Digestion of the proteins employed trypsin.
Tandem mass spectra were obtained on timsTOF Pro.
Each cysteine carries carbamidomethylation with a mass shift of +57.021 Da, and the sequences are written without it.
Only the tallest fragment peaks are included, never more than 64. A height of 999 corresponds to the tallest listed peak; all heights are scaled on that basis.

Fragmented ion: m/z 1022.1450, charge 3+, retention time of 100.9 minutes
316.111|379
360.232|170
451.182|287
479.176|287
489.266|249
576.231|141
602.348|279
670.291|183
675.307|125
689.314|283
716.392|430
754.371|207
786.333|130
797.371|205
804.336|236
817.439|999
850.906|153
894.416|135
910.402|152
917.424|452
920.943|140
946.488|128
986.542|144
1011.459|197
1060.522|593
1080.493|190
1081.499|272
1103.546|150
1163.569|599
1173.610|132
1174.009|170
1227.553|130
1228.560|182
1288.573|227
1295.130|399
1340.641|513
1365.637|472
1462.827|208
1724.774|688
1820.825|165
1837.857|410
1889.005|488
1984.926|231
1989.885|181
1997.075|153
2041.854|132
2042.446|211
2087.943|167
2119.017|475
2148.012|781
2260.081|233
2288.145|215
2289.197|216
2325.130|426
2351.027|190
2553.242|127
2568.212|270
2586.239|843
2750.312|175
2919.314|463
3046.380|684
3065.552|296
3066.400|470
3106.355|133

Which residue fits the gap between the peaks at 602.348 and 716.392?
Difference 114.044, in line with asparagine (N) (residue mass 114.043).

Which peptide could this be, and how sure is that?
{"AEDYPIDLYFLMDLSDSMQTNLENVK": "99%"}

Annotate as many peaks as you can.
{"y7": 817.439, "y22": 2586.239, "y18": 2148.012, "y15": 1724.774, "y10": 1163.569, "b11": 1340.641, "y12": 1365.637, "b8": 917.424, "y6": 716.392, "y16": 1837.857, "b3": 316.111, "b4": 479.176, "a4": 451.182, "b6": 689.314, "y5": 602.348, "y22-H2O": 2568.212, "y4": 489.266, "b7": 804.336, "y17": 1984.926, "y14++": 797.371, "b9": 1080.493, "b10 13C": 1228.560, "y16-NH3": 1820.825, "b5": 576.231, "b7-H2O": 786.333, "b10": 1227.553}

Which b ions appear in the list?
b3, b4, b5, b6, b7, b8, b9, b10 and b11.